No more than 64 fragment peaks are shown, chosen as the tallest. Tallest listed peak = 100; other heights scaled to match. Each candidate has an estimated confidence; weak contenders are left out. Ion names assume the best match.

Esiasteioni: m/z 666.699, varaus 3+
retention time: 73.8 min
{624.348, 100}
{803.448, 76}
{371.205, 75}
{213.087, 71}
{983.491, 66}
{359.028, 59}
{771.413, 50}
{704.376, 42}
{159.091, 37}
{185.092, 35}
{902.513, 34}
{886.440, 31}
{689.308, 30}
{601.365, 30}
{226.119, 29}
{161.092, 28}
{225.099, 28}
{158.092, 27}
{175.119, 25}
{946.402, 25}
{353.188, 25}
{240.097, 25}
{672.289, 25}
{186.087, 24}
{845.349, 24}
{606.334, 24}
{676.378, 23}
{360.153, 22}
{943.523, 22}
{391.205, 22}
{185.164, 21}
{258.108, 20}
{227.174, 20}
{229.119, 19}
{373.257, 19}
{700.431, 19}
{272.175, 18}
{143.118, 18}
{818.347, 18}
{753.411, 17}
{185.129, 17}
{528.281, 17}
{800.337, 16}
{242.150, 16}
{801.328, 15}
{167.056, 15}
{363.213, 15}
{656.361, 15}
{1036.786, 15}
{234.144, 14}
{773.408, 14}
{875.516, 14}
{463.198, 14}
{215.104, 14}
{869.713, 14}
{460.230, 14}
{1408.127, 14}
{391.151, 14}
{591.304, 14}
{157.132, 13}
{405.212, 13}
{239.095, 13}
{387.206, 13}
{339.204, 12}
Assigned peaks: [(234.144, "y2 +SK"), (371.205, "y3 +H"), (624.348, "y6 +PGV"), (771.413, "y7 +F"), (886.440, "y8 +D"), (983.491, "y9 +P"), (405.212, "b3 +KFE"), (704.376, "b5 +WL"), (803.448, "b6 +V"), (902.513, "b7 +V"), (353.188, "y3-18"), (606.334, "y6-18"), (753.411, "y7-18"), (387.206, "b3-18"), (676.378, "a5"), (360.153, "internal-PDF"), (463.198, "internal-FEW"), (528.281, "internal-EWLV"), (159.091, "imm. W")]
Peptide: KFEWLVVIPDFPGVHSK
Confidence in the match: 99%
Not ruled out: none found
Mods: none
Calculated mass: 1997.0775 Da
Matched intensity: 42%
Backbone bonds with an ion: 10 of 16
Organism: Madurella mycetomatis
Measured neutral mass: 1997.075 Da
Order not shown by the fragments: K1-E3, W4-L5, P12-V14, S16-K17

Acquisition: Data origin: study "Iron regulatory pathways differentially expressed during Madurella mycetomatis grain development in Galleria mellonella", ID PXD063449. Organism of origin: Madurella mycetomatis. Sample conditions: strain: MM55; material: mycelia; treatment: iron limitation; time: 7 days; medium: iron-deplete yeast nitrogen base with glucose and glutamine, pH 6.5; extract: SDS lysate, FASP tryptic digest. Proteolysis was carried out with trypsin. MS instrument: Q Exactive | fragmentation: HCD.